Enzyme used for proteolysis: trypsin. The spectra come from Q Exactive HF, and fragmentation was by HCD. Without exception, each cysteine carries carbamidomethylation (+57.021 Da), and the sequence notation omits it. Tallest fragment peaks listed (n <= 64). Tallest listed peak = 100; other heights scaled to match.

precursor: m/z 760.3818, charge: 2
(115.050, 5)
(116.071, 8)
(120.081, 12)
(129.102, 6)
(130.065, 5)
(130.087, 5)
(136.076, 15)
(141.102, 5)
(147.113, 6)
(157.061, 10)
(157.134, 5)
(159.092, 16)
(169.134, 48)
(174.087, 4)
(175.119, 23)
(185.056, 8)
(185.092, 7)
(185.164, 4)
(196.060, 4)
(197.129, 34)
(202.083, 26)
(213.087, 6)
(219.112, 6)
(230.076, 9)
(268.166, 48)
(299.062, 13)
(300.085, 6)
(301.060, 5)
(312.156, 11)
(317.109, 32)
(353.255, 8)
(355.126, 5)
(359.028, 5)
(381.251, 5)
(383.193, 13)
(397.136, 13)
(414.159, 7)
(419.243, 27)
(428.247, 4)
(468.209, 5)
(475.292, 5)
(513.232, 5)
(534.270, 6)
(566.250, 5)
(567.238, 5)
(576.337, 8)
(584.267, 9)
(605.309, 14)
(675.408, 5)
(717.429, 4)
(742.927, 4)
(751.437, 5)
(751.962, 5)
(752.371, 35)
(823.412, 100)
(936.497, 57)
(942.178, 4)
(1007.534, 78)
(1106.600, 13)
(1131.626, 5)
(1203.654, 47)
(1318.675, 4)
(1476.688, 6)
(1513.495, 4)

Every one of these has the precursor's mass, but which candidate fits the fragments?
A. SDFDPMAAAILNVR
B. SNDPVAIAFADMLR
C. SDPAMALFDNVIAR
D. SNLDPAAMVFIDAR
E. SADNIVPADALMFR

B, that is, SNDPVAIAFADMLR. A count of matched b and y ions gives 1 for A, 16 for B, 1 for C, 3 for D and 3 for E.

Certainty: 99%
Peak identities: 120.081 -> immonium F, 169.134 -> internal-PV-CO, 174.087 -> a2, 175.119 -> y1, 185.056 -> b2-NH3, 185.092 -> internal-DP-CO, 197.129 -> internal-PV, 202.083 -> b2, 213.087 -> internal-DP, 219.112 -> internal-AF, 230.076 -> internal-ND, 268.166 -> internal-PVA, 300.085 -> b3-NH3, 312.156 -> internal-DPV, 317.109 -> b3, 381.251 -> internal-PVAI, 383.193 -> internal-DPVA, 397.136 -> b4-NH3, 414.159 -> b4, 419.243 -> y3, 513.232 -> b5, 534.270 -> y4, 567.238 -> b6-NH3, 584.267 -> b6, 605.309 -> y5, 752.371 -> y6, 823.412 -> y7, 936.497 -> y8, 1007.534 -> y9, 1106.600 -> y10, 1203.654 -> y11, 1318.675 -> y12